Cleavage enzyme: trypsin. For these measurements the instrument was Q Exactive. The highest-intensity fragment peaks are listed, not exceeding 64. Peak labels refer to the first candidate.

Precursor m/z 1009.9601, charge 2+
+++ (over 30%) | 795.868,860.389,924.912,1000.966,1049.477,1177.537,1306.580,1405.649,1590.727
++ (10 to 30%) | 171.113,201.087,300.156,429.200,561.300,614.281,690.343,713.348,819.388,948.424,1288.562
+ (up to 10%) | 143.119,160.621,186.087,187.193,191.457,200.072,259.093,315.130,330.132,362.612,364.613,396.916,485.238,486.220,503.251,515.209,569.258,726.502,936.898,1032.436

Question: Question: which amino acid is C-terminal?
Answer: That is lysine (K).

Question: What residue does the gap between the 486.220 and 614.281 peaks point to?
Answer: The match is glutamine (Q): gap 128.061, residue mass 128.059.

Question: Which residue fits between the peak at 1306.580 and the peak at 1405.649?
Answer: The gap is 99.069, which matches valine (V), residue mass 99.068.

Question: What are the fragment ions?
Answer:
ion	m/z
a2	143.119
b2	171.113
int GQ	186.087
int AE	201.087
int EE	259.093
b3	300.156
int EGQ	315.130
int AEE	330.132
b4	429.200
int QVEQ	485.238
b5	486.220
y4	561.300
b6	614.281
y5	690.343
b7	713.348
y13 2+	795.868
y6	819.388
y14 2+	860.389
y15 2+	924.912
y7	948.424
prec-H2O 2+	1000.966
y8	1049.477
y9	1177.537
y10-H2O	1288.562
y10	1306.580
y11	1405.649
y13	1590.727

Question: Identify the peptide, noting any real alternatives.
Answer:
- VAEEGQVEQTEEEREEK (confidence 99%)

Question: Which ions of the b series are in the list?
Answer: b2, b3, b4, b5, b6 and b7.